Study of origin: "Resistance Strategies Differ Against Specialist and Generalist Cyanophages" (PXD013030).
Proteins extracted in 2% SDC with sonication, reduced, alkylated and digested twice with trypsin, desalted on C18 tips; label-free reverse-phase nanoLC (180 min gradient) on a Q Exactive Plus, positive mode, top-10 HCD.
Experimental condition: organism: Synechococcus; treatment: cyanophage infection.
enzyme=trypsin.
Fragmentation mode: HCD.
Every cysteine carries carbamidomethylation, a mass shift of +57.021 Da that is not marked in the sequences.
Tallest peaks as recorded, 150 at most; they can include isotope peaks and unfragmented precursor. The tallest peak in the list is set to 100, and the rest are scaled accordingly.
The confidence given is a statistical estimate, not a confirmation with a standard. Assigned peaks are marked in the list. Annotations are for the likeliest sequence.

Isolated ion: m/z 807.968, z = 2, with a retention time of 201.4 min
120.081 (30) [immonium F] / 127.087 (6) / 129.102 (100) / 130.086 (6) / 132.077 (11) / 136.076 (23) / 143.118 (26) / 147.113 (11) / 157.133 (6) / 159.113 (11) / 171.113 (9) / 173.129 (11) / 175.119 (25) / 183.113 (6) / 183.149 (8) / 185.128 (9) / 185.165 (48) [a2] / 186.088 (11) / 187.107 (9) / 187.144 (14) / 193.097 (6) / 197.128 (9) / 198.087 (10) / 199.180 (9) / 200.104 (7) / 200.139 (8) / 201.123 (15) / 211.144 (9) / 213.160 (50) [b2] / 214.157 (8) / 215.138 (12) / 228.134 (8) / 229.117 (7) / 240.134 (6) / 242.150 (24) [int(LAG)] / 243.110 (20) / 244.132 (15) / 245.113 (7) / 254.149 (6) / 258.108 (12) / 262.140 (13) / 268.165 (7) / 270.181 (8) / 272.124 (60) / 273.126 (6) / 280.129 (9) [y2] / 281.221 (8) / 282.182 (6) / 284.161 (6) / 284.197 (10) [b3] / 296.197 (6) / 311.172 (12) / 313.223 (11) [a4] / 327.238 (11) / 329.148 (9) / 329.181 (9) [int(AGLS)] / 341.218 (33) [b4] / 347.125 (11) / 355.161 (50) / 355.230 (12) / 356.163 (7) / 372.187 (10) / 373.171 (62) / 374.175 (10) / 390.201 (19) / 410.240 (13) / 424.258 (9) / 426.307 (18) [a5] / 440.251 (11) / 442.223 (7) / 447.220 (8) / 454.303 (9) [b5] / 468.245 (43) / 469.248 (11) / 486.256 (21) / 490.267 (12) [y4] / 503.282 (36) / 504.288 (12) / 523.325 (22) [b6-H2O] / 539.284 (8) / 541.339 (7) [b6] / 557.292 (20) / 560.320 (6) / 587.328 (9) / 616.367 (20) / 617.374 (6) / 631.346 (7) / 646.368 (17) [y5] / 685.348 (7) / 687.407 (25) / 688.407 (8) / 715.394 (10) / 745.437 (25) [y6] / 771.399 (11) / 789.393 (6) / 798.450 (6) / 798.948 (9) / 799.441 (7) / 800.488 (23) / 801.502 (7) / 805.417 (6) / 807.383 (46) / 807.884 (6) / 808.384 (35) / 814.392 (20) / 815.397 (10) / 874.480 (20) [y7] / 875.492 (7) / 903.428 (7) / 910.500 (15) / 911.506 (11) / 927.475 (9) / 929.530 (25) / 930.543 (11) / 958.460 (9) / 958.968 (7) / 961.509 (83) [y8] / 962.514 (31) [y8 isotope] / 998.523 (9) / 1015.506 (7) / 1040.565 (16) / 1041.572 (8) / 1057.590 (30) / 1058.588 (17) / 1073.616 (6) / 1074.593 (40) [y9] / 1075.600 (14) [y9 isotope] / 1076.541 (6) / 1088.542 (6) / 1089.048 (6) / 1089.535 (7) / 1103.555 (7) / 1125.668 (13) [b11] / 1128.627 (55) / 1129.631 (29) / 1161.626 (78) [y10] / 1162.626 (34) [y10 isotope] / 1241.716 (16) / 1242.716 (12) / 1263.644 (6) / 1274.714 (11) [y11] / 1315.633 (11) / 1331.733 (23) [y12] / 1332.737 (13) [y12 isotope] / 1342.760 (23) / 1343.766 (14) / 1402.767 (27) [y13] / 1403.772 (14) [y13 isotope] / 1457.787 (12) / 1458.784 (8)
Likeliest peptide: VLAGLSISEVRPINF
Estimated confidence: almost certain
Modifications: none; Formula: C74H123N19O21; Monoisotopic mass: 1613.9141 Da; Backbone bonds with an ion: 11 of 14; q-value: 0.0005; Residues the ladder does not order: V1-L2, P12-I13, N14-F15